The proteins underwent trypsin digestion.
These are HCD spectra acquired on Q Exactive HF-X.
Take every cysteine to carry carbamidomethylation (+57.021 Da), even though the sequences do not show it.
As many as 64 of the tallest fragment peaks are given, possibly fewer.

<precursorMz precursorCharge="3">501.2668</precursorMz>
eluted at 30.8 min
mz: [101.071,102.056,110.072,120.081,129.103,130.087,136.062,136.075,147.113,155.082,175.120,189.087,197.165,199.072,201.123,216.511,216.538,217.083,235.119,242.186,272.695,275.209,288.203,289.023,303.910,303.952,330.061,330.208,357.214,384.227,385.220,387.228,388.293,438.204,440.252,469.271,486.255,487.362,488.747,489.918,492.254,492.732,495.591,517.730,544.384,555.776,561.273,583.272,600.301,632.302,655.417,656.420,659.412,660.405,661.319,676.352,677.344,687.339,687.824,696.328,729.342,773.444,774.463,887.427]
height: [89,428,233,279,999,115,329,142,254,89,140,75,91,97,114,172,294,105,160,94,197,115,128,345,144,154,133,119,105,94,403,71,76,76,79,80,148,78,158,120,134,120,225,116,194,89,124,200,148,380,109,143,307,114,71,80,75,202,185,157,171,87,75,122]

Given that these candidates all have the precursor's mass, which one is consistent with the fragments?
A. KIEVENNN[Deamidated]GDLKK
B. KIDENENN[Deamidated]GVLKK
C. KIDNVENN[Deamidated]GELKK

Option B: KIDENENN[Deamidated]GVLKK. A count of matched b and y ions gives 5 for A, 15 for B and 6 for C.

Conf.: very strong
Ion assignments: 147.113 y1 | 275.209 y2 | 388.293 y3 | 487.362 y4 | 544.384 y5 | 272.695 y5++ | 659.412 y6 | 330.208 y6++ | 773.444 y7 | 387.228 y7++ | 242.186 b2 | 357.214 b3 | 486.255 b4 | 600.301 b5 | 729.342 b6 | 129.103 y1-H2O | 130.087 y1-NH3 | 235.119 b4-NH3++ | 583.272 b5-NH3 | 495.591 precursor-NH3+++ | 102.056 imm(E)